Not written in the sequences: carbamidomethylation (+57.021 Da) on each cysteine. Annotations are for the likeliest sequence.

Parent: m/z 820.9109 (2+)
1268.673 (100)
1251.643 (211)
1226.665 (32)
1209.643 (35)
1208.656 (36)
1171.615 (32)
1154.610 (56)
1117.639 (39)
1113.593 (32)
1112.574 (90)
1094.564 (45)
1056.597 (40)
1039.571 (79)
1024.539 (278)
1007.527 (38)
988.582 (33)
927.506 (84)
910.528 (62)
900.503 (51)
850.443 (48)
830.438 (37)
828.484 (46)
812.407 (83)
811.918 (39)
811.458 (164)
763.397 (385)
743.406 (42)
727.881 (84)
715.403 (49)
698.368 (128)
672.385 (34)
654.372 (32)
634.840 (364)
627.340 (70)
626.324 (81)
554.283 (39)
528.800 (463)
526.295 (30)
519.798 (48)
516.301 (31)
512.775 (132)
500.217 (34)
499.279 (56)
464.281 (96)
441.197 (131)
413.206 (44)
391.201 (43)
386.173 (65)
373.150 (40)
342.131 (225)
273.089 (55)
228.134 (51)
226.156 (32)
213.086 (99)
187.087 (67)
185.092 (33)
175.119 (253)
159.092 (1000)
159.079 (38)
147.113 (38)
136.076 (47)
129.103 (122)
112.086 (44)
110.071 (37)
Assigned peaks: 175.119: y1, 516.301: y4, 715.403: y6, 828.484: y7, 464.281: y8++, 1056.597: y9, 528.800: y9++, 1171.615: y10, 1268.673: y11, 634.840: y11++, 727.881: y12++, 763.397: y13++, 373.150: b3, 499.279: y4-NH3, 627.340: y5-NH3, 698.368: y6-NH3, 811.458: y7-NH3, 910.528: y8-NH3, 1039.571: y9-NH3, 519.798: y9-H2O++, 1251.643: y11-NH3, 626.324: y11-NH3++, 159.079: a2, 811.918: prec-H2O++, 812.407: prec-NH3++, 185.092: int(PD-CO), 213.086: int(PD), 342.131: int(PDE), 441.197: int(PDEV), 554.283: int(PDEVL), 112.086: Imm-R-NH3, 159.092: Imm-W
Best match: DAWPDEVLAQGQRR
Match probability: 0.99
Modified residues: none | Elemental formula: C70H109N23O23 | Monoisotopic mass: 1639.8067 Da | Order not fixed by the main ion series: A9-Q10, G11-R13

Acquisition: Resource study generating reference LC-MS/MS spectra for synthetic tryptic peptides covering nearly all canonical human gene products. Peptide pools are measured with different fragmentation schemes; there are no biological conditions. Experimental condition: run type: standard. Precursor fragmentation: HCD. Source: synthetic peptides.